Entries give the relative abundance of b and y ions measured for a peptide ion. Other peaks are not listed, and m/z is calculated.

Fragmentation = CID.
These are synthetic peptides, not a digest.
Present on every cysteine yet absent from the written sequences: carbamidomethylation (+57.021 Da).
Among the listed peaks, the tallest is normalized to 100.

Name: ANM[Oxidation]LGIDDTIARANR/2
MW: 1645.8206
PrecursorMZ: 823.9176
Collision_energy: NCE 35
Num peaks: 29
289.162 1 y2+
333.123 6 b3+
360.199 8 y3+
401.238 14 y7++
446.207 6 b4+
458.752 52 y8++
503.228 9 b5+
516.300 4 y4+
572.807 2 y10++
587.337 4 y5+
601.318 18 y11++
616.312 8 b6+
644.322 4 b12++
657.860 16 y12++
700.421 4 y6+
731.339 30 b7+
736.862 1 b14++
788.399 8 y14++
801.469 100 y7+
846.366 11 b8+
916.496 66 y8+
947.414 2 b9+
1031.523 2 y9+
1060.498 2 b10+
1144.607 1 y10+
1201.628 2 y11+
1287.636 2 b12+
1358.673 2 b13+
1472.716 12 b14+

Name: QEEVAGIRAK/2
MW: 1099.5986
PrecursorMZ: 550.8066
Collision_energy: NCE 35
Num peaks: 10
258.108 40 b2+
374.251 40 y3+
422.256 40 y8++
477.754 40 b9++
486.219 40 b4+
487.335 40 y4+
544.357 80 y5+
615.394 100 y6+
714.462 20 y7+
843.505 100 y8+

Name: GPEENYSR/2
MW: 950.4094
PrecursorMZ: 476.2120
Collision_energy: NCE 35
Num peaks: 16
155.081 19 b2+
175.119 9 y1+
262.151 45 y2+
270.132 1 y4++
284.124 31 b3+
334.654 1 y5++
399.175 5 y6++
413.167 26 b4+
425.214 49 y3+
447.701 52 y7++
527.210 9 b5+
539.257 83 y4+
668.300 100 y5+
690.273 12 b6+
777.305 3 b7+
797.342 64 y6+